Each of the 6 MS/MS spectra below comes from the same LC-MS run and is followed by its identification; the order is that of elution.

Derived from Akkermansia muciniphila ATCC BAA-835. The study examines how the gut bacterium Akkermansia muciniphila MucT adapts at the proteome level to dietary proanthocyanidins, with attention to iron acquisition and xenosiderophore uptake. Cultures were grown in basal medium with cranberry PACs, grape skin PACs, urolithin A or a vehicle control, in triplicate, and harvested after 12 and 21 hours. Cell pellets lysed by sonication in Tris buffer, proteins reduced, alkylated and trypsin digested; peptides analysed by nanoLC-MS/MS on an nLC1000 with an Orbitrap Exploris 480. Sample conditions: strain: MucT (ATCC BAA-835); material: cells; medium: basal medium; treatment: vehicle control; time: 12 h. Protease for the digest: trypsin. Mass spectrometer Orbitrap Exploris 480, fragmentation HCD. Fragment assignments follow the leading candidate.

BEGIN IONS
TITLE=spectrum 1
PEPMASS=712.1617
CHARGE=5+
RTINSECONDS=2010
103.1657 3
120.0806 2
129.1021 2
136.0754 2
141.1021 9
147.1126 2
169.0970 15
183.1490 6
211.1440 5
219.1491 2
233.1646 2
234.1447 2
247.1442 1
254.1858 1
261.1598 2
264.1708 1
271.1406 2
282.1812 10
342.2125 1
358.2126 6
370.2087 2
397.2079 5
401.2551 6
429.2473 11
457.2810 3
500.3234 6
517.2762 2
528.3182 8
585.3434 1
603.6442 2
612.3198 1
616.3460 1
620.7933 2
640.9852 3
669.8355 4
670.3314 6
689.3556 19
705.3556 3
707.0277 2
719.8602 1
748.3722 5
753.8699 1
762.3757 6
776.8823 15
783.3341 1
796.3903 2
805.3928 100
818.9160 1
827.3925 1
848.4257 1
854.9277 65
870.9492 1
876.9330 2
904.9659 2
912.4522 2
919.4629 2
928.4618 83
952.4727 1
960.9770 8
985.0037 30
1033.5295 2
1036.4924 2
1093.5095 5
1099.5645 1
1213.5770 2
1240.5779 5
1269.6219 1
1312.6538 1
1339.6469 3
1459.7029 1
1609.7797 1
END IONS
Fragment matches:
| m/z | ion |
|---|---|
| 129.10 | y1-H2O |
| 136.08 | imm. Y |
| 147.11 | y1 |
| 612.32 | b11 2+ |
| 640.99 | y17 3+ |
| 669.84 | b12 2+ |
| 670.33 | b12 2+ iso1 |
| 705.36 | b13 2+ |
| 753.87 | b14-NH3 2+ |
| 762.38 | b14 2+ |
| 818.92 | b15 2+ |
| 848.43 | y14 2+ |
| 876.93 | y15 2+ |
| 912.45 | y16 2+ |
| 952.47 | y17-NH3 2+ |
| 960.98 | y17 2+ |
| 1269.62 | y10 |
Top hit: NDKRPEILGAEDANLPAGPDTISYTSWLDNRK - good
Elemental formula: C154H242N44O53
Monoisotopic mass: 3555.7594 Da
Error: +3.6 ppm
Source protein: Prepilin-type N-terminal cleavage/methylation domain-containing protein (Amuc_0563, B2UPC3)

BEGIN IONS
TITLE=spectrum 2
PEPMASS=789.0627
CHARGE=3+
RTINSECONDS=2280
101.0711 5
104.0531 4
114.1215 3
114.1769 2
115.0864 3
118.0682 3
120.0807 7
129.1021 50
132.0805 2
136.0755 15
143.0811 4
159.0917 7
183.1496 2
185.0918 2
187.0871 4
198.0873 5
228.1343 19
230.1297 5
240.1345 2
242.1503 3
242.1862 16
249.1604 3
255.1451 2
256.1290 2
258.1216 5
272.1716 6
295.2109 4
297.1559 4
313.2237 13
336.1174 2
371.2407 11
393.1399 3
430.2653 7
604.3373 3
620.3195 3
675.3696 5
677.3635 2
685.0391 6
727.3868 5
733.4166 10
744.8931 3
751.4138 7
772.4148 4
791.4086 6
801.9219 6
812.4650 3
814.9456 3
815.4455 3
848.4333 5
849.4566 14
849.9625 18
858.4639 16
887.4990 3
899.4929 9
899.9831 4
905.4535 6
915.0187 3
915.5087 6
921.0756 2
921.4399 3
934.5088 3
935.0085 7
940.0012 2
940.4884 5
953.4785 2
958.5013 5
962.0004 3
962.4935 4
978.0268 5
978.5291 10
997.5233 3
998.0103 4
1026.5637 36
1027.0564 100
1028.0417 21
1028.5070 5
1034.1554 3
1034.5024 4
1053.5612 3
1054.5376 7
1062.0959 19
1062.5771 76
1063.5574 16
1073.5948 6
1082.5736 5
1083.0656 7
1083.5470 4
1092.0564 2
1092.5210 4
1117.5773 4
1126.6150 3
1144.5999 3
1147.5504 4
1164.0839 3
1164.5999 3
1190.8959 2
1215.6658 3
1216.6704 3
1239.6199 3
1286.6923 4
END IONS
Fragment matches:
| m/z | ion |
|---|---|
| 101.07 | imm. Q |
| 104.05 | imm. M |
| 129.10 | y1-H2O |
| 136.08 | imm. Y |
| 159.09 | imm. W |
| 230.13 | a2 |
| 258.12 | b2 |
| 744.89 | y16 2+ |
| 801.92 | y17 2+ |
| 849.46 | y18-H2O 2+ |
| 849.96 | y18-NH3 2+ |
| 858.46 | y18 2+ |
| 940.00 | y19 2+ |
| 997.52 | y20 2+ |
| 1054.54 | y21 2+ |
| 1073.59 | y11 |
| 1126.62 | y12-H2O |
| 1147.55 | y22 2+ |
| 1215.67 | y13 |
| 1216.67 | y13 iso1 |
| 1286.69 | y14 |
Top hit: AWNDYINAMAAAGTLQAGGVSRK - good
Elemental formula: C102H161N31O32S
Monoisotopic mass: 2364.1645 Da
Error: +0.8 ppm
Source protein: Serine/threonine protein kinase (Amuc_1994, B2UP34)

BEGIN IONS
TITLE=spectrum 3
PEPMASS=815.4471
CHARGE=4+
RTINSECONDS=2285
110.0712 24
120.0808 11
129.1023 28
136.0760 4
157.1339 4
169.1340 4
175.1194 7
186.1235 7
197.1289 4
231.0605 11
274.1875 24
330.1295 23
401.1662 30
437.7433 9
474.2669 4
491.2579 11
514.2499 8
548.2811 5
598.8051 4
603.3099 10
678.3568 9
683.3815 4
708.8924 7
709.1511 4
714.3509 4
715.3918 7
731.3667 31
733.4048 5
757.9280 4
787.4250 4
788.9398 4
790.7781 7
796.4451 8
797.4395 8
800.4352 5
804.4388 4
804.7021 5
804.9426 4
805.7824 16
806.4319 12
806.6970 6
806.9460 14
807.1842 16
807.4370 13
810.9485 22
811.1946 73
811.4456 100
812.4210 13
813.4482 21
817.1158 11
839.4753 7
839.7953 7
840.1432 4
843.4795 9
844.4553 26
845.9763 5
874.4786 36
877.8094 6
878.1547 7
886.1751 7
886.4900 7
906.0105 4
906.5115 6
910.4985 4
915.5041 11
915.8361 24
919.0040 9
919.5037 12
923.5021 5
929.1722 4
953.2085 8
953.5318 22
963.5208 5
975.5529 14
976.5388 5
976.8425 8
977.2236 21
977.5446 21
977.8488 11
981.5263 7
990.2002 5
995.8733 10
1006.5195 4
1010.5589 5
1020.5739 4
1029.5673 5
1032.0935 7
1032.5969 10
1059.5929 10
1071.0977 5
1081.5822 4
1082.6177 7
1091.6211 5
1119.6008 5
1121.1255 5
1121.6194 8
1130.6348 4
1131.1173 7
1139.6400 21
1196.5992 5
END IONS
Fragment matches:
| m/z | ion |
|---|---|
| 110.07 | imm. H |
| 120.08 | imm. F |
| 175.12 | y1 |
| 274.19 | y2 |
| 330.13 | internal EAE |
| 474.27 | y4 |
| 491.26 | y8 2+ |
| 548.28 | y9 2+ |
| 598.81 | y10 2+ |
| 603.31 | y5 |
| 714.35 | y6-NH3 |
| 731.37 | y6 |
| 788.94 | b14 2+ |
| 797.44 | y20 3+ |
| 805.78 | b21 3+ |
| 810.95 | prec-H2O 4+ |
| 811.19 | prec-NH3 4+ |
| 811.45 | prec-NH3 4+ iso1 |
| 812.42 | b7 |
| 843.48 | b22 3+ |
| 844.46 | y7 |
| 886.18 | b23 3+ |
| 910.50 | b16-NH3 2+ |
| 919.00 | b16 2+ |
| 919.50 | b16 2+ iso1 |
| 929.17 | b24 3+ |
| 975.55 | b17 2+ |
| 981.53 | y8 |
| 995.87 | b26 3+ |
| 1020.57 | y26 3+ |
| 1032.09 | b18 2+ |
| 1032.60 | b18 2+ iso1 |
| 1081.58 | b10 |
| 1082.62 | b19 2+ |
| 1130.63 | b20-H2O 2+ |
| 1131.12 | b20-NH3 2+ |
| 1139.64 | b20 2+ |
| 1196.60 | y10 |
Top hit: QAIDRLDGLVPRQNIFILTNHLQEAEVR - firm
Elemental formula: C143H236N44O43
Monoisotopic mass: 3257.7633 Da
Error: -1.2 ppm
Source protein: mannose-1-phosphate guanylyltransferase (Amuc_1192, B2URD2)

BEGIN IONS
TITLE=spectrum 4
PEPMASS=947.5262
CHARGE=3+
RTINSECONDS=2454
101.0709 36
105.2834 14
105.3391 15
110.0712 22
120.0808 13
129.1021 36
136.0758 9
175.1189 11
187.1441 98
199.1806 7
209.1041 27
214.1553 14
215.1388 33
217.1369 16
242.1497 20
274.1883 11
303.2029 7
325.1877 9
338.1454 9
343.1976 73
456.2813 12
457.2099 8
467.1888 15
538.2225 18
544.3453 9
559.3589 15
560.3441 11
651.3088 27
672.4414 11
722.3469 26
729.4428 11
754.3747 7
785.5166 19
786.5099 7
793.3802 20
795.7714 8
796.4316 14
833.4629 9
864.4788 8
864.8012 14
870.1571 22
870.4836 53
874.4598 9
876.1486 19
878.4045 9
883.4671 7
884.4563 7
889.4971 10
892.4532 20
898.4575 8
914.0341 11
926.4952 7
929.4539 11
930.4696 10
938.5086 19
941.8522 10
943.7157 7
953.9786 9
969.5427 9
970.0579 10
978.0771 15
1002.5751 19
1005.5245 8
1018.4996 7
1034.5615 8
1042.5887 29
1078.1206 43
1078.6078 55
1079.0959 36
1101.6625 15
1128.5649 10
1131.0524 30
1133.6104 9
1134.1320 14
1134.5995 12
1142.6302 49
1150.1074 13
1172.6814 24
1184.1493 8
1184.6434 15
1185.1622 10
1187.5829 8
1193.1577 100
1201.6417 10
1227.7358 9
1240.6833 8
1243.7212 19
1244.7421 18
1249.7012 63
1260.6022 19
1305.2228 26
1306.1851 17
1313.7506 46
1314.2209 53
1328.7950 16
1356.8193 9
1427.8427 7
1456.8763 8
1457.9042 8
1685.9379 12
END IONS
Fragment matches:
| m/z | ion |
|---|---|
| 101.07 | imm. Q |
| 175.12 | y1 |
| 187.14 | a2 |
| 215.14 | b2 |
| 325.19 | b3-H2O |
| 343.20 | b3 |
| 456.28 | b4 |
| 559.36 | y5 |
| 672.44 | y6 |
| 785.52 | y7 |
| 833.46 | y22 3+ |
| 876.15 | y23 3+ |
| 914.03 | y16 2+ |
| 941.85 | prec-NH3 3+ |
| 969.54 | y17-NH3 2+ |
| 978.08 | y17 2+ |
| 1042.59 | y18 2+ |
| 1078.12 | y19 2+ |
| 1133.61 | y20-H2O 2+ |
| 1134.13 | y20-NH3 2+ |
| 1142.63 | y20 2+ |
| 1184.15 | y21-H2O 2+ |
| 1184.64 | y21-NH3 2+ |
| 1193.16 | y21 2+ |
| 1227.74 | y11 |
| 1240.68 | y22-H2O 2+ |
| 1249.70 | y22 2+ |
| 1305.22 | y23-NH3 2+ |
| 1328.80 | y12 |
| 1456.88 | y13 |
Top hit: TIQLTEAEQQEIKTANEKLLGLTLR - firm
Elemental formula: C123H214N34O42
Monoisotopic mass: 2839.5655 Da
Error: -3.1 ppm
Source protein: Ankyrin (Amuc_0418, B2UNE4)

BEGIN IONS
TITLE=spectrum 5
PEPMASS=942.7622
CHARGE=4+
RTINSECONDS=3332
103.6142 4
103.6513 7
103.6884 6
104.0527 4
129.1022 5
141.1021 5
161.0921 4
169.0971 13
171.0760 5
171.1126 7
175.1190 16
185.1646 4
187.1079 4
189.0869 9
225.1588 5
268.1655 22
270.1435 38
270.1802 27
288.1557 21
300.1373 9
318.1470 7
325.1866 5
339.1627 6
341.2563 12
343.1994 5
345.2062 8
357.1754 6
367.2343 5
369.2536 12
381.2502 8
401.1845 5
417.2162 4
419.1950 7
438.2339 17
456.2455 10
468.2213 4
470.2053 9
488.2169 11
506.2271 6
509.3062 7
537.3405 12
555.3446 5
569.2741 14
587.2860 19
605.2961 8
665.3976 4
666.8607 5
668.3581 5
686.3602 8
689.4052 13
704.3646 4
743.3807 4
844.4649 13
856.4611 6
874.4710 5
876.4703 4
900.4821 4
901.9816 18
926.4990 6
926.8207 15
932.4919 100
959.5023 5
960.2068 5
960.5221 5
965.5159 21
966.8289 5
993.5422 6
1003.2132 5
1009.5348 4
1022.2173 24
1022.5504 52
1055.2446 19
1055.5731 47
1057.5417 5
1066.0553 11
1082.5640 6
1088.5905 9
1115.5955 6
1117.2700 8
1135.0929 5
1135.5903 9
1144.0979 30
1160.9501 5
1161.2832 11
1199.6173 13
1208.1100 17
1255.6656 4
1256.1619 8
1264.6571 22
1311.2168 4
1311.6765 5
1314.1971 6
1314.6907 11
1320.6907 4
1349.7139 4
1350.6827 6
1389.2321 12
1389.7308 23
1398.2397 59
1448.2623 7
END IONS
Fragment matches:
| m/z | ion |
|---|---|
| 104.05 | imm. M |
| 141.10 | internal PA-CO |
| 161.09 | a2 |
| 169.10 | internal PA |
| 171.08 | b2-H2O |
| 171.11 | internal GL |
| 175.12 | y1 |
| 187.11 | internal SV |
| 189.09 | b2 |
| 268.17 | internal VPA |
| 270.14 | b3-H2O |
| 270.18 | internal VGL |
| 288.16 | b3 |
| 300.14 | internal SVM-H2O |
| 318.15 | internal SVM |
| 343.20 | internal SVVG |
| 345.21 | y5 2+ |
| 367.23 | internal GLVP |
| 381.25 | internal LVPA |
| 401.18 | b4-H2O |
| 417.22 | internal VMSV |
| 419.20 | b4 |
| 488.22 | b5-H2O |
| 506.23 | b5 |
| 509.31 | internal PAVLQ |
| 587.29 | b6-H2O |
| 605.30 | b6 |
| 666.86 | y11 2+ |
| 686.36 | b7-H2O |
| 689.41 | y5 |
| 704.36 | b7 |
| 743.38 | b8-H2O |
| 844.46 | y14 2+ |
| 856.46 | b9-H2O |
| 874.47 | b9 |
| 876.47 | y23 3+ |
| 901.98 | y15 2+ |
| 932.49 | y25 3+ |
| 959.50 | y16 2+ |
| 965.52 | y26 3+ |
| 1003.21 | y27 3+ |
| 1022.22 | y28 3+ |
| 1022.55 | y28 3+ iso1 |
| 1055.24 | y29 3+ |
| 1055.57 | y29 3+ iso1 |
| 1057.54 | y18-NH3 2+ |
| 1066.06 | y18 2+ |
| 1115.60 | y19 2+ |
| 1117.27 | y31 3+ |
| 1135.09 | y20-H2O 2+ |
| 1135.59 | y20-NH3 2+ |
| 1144.10 | y20 2+ |
| 1160.95 | y32 3+ |
| 1161.28 | y32 3+ iso1 |
| 1199.62 | y21-NH3 2+ |
| 1208.11 | y21 2+ |
| 1255.67 | y22-H2O 2+ |
| 1256.16 | y22-NH3 2+ |
| 1264.66 | y22 2+ |
| 1314.20 | y23 2+ |
| 1314.69 | y11-H2O |
| 1349.71 | y24 2+ |
| 1389.23 | y25-H2O 2+ |
| 1389.73 | y25-NH3 2+ |
| 1398.24 | y25 2+ |
Top hit: TSVMSVVGLVPAVLQGVNVDDLLEGARLMDEKTRR - firm
Elemental formula: C161H279N47O52S2
Monoisotopic mass: 3767.0074 Da
Error: +3.3 ppm
Source protein: Glucose-6-phosphate isomerase (pgi, B2UNS2)

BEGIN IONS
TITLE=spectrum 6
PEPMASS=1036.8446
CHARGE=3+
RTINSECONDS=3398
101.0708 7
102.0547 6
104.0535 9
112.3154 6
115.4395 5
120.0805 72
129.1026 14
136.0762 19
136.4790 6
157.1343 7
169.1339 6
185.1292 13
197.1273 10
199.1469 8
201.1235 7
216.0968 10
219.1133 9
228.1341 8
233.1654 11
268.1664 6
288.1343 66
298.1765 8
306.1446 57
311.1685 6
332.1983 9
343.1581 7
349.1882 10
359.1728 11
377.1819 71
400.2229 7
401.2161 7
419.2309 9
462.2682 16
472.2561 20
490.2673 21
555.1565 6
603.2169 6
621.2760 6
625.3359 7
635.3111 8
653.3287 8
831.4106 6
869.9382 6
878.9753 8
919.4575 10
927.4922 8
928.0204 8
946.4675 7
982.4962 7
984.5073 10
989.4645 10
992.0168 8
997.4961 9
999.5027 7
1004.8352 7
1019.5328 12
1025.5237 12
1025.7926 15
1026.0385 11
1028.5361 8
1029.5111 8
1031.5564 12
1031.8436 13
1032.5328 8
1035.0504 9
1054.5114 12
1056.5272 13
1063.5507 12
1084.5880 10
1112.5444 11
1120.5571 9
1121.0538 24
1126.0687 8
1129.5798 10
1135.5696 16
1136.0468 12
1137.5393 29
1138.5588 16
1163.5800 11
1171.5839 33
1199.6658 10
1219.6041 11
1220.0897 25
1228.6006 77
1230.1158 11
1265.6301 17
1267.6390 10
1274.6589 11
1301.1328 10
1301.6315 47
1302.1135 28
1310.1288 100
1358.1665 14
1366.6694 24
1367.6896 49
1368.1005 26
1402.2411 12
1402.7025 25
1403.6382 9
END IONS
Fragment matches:
| m/z | ion |
|---|---|
| 101.07 | imm. Q |
| 102.05 | imm. E |
| 104.05 | imm. M |
| 120.08 | imm. F |
| 136.08 | imm. Y |
| 157.13 | internal AL-CO |
| 185.13 | internal AL |
| 201.12 | y2-H2O |
| 216.10 | internal NT |
| 219.11 | internal FA |
| 228.13 | internal VQ |
| 288.13 | b3-H2O |
| 306.14 | b3 |
| 332.20 | internal FAL |
| 349.19 | a4 |
| 359.17 | b4-H2O |
| 377.18 | b4 |
| 419.23 | internal SFAL |
| 462.27 | a5 |
| 472.26 | b5-H2O |
| 490.27 | b5 |
| 625.34 | a6 |
| 635.31 | b6-H2O |
| 653.33 | b6 |
| 919.46 | y8 |
| 927.49 | y16 2+ |
| 992.02 | y17 2+ |
| 1056.53 | y18 2+ |
| 1112.54 | y19-NH3 2+ |
| 1121.05 | y19 2+ |
| 1137.54 | y10 |
| 1171.58 | y20 2+ |
| 1219.60 | y21-H2O 2+ |
| 1220.09 | y21-NH3 2+ |
| 1228.60 | y21 2+ |
| 1265.63 | y11 |
| 1301.13 | y22-H2O 2+ |
| 1301.63 | y22-NH3 2+ |
| 1310.13 | y22 2+ |
| 1358.17 | y23-NH3 2+ |
| 1366.67 | y23 2+ |
Top hit: ASFALYNTEEEVQTFLKSMNRALDMLS - good
Elemental formula: C136H214N34O45S2
Monoisotopic mass: 3107.4944 Da
Error: +5.7 ppm
Source protein: Cysteine desulfurase (Amuc_0193, B2UM88)